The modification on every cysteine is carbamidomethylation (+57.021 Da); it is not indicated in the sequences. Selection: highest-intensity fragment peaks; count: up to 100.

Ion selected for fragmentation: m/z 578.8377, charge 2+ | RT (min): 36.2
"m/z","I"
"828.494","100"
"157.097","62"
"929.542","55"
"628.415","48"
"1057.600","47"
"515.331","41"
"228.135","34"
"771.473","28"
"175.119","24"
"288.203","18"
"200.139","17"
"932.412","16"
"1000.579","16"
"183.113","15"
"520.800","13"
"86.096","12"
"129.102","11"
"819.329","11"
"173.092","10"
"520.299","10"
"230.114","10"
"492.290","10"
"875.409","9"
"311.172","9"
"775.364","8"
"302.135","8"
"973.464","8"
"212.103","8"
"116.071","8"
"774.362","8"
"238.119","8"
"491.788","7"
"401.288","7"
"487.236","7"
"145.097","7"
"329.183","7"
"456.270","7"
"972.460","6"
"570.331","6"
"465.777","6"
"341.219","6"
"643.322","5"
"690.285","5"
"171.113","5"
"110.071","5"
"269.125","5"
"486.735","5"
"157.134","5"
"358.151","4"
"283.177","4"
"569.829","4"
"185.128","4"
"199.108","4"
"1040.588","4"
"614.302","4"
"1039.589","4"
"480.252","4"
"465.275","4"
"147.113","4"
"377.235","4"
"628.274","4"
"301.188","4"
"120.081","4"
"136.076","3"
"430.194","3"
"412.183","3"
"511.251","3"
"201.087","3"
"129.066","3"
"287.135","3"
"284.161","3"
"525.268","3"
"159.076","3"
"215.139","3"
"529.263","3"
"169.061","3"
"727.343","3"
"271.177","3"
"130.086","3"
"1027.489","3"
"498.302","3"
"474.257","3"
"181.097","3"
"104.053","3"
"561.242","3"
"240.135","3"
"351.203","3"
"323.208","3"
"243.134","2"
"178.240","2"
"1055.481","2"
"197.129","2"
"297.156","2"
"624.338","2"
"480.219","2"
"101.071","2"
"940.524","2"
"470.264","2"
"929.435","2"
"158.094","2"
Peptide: VGATGE[Methyl]INIIR
Confidence: 90%
Next best: none in contention
PTMs: methylation on E6; Chemical formula: C50H89N15O16; Theoretical neutral mass: 1155.6612 Da; Error: -0.3 ppm; Cleavages seen: 10 of 10; Precursor neutral mass: 1155.661 Da; Residues the ladder does not order: none
Ion assignments:
- imm(L/I), 86.096
- int GA-28, 101.071
- int GA, 129.066
- a2, 129.102
- int AT-28, 145.097
- b2, 157.097
- y1-17, 158.094
- int TG, 159.076
- int AT, 173.092
- y1, 175.119
- a3, 200.139
- int GE[Methyl], 201.087
- int GAT-18, 212.103
- b3, 228.135
- int GAT, 230.114
- y2-17, 271.177
- int GATG, 287.135
- y2, 288.203
- a4, 301.188
- int TGE[Methyl], 302.135
- b4-18, 311.172
- b4, 329.183
- int INI, 341.219
- y6-18^2+, 377.235
- y3, 401.288
- y8-18^2+, 456.270
- y8^2+, 465.275
- y9-18^2+, 491.788
- y4-17, 498.302
- b6-18, 511.251
- y4, 515.331
- y10-18^2+, 520.299
- b6, 529.263
- prec-18^2+, 569.829
- prec-17^2+, 570.331
- b7-18, 624.338
- y5, 628.415
- y6, 771.473
- y7, 828.494
- y8, 929.542
- y9, 1000.579
- y10-18, 1039.589
- y10-18 M+1, 1040.588
- y10, 1057.600

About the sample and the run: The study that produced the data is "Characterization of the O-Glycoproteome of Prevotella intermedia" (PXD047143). Material from Prevotella intermedia ATCC 25611 = DSM 20706 was analysed. Digestion enzyme: trypsin. Mass spectrometer Orbitrap Fusion Lumos, fragmentation HCD.